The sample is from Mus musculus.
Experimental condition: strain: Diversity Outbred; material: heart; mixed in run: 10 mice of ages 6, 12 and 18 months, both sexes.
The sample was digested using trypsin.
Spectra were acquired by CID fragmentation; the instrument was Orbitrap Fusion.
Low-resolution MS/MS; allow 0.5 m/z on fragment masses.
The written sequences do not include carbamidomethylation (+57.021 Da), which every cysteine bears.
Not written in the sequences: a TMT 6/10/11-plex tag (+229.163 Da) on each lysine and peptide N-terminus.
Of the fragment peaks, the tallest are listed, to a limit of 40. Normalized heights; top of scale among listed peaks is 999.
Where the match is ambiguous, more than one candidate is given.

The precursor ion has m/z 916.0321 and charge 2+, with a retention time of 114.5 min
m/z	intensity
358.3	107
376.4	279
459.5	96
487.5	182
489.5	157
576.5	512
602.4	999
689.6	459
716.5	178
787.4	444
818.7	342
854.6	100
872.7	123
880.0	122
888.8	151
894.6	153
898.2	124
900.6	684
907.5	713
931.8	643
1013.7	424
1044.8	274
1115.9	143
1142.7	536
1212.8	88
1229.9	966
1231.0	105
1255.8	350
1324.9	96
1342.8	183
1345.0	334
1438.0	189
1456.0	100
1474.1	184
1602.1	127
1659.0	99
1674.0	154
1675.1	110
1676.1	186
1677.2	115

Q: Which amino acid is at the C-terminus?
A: K (lysine).

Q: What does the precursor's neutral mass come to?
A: The expression (m/z − 1.00728) × 2 evaluates to 1830.050 Da.

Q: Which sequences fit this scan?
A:
  QEDNAIIEISLK 99%

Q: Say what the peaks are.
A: y1 = 376.4; y2 = 489.5; y3 = 576.5; y4 = 689.6; y5 = 818.7; y6 = 931.8; y7 = 1044.8; y8 = 1115.9; y9 = 1229.9; y10 = 1345.0; y11 = 1474.1; b1 = 358.3; b2 = 487.5; b3 = 602.4; b4 = 716.5; b5 = 787.4; b6 = 900.6; b7 = 1013.7; b8 = 1142.7; b9 = 1255.8; b10 = 1342.8; b11 = 1456.0; y9-NH3 = 1212.8; b10-H2O = 1324.9; b11-H2O = 1438.0; a2 = 459.5; p-H2O^2 = 907.5; y9 13C = 1231.0